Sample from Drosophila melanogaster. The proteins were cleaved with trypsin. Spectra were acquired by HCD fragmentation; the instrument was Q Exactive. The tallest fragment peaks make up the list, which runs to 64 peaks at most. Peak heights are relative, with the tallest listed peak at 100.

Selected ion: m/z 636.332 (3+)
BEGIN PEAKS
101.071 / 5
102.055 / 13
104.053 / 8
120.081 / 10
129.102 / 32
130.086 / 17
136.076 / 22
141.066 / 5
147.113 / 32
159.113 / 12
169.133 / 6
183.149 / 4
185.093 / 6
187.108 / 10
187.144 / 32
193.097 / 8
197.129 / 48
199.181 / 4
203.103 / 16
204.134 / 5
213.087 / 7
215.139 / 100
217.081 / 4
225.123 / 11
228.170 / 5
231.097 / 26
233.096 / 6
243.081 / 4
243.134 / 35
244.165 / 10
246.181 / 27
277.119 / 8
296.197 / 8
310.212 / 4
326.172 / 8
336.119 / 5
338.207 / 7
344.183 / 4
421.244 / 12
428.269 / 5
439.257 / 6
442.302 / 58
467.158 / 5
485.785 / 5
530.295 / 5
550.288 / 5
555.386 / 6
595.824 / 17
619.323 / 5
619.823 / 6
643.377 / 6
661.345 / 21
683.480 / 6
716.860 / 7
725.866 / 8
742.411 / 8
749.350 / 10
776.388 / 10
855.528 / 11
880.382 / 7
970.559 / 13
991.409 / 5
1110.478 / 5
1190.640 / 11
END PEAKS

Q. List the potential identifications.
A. ELLTEMGYDGDKIPVVK
Match confidence: 99%

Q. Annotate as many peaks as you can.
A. 147.113 (y1) | 246.181 (y2) | 442.302 (y4) | 555.386 (y5) | 683.480 (y6) | 855.528 (y8) | 428.269 (y8^2) | 970.559 (y9) | 485.785 (y9^2) | 1190.640 (y11) | 595.824 (y11^2) | 661.345 (y12^2) | 725.866 (y13^2) | 776.388 (y14^2) | 243.134 (b2) | 129.102 (y1-H2O) | 130.086 (y1-NH3) | 228.170 (y2-H2O) | 716.860 (y13-H2O^2) | 225.123 (b2-H2O) | 338.207 (b3-H2O) | 439.257 (b4-H2O) | 102.055 (a1) | 215.139 (a2) | 169.133 (PV-CO internal) | 197.129 (PV internal) | 203.103 (TE-CO internal) | 213.087 (TE-H2O internal) | 231.097 (TE internal) | 296.197 (PVV internal) | 310.212 (IPV internal) | 326.172 (LTE-H2O internal) | 336.119 (GYD internal) | 344.183 (LTE internal) | 467.158 (MGYD internal) | 104.053 (imm M) | 136.076 (imm Y)

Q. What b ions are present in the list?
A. b2.

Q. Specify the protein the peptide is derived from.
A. Elongation factor Tu (EfTuM, Q86NS6), residues 225 to 241; the same sequence is also encoded elsewhere (other genes: 1).

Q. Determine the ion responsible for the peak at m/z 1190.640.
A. m/z 1190.640 is assigned as y11, that is, the last 11 residues (GYDGDKIPVVK), charge 1+.

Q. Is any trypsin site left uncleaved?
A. Cleavage was missed after K12, for a total of 1.